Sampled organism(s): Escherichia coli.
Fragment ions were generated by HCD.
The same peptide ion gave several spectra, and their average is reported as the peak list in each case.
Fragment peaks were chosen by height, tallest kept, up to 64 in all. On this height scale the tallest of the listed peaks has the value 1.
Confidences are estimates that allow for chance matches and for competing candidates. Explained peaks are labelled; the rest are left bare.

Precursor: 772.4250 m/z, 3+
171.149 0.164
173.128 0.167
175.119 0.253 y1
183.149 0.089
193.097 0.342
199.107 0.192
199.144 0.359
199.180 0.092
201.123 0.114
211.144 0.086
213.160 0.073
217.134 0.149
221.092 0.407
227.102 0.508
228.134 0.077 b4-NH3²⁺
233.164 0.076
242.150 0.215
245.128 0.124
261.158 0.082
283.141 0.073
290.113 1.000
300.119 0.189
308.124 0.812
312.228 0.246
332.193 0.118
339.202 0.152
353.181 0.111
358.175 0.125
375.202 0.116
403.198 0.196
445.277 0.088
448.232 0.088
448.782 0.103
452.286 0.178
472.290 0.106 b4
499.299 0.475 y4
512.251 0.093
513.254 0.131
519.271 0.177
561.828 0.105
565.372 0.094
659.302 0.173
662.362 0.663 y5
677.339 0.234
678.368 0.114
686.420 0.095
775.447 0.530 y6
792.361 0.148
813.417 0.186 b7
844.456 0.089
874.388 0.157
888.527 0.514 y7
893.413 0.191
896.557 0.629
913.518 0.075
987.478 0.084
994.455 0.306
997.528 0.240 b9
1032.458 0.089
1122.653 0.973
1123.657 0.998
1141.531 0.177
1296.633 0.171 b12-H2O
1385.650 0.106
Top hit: TRITPEDLASETLLIYPVQR, 0.90
Modifications: none
Bonds covered: 8 of 19
Protein match: HTH-type transcriptional regulator MetR (metR, P0A9F9)
Residues the ladder does not order: T1-T4, P5-D7, L8-A9, S10-L13, P17-Q19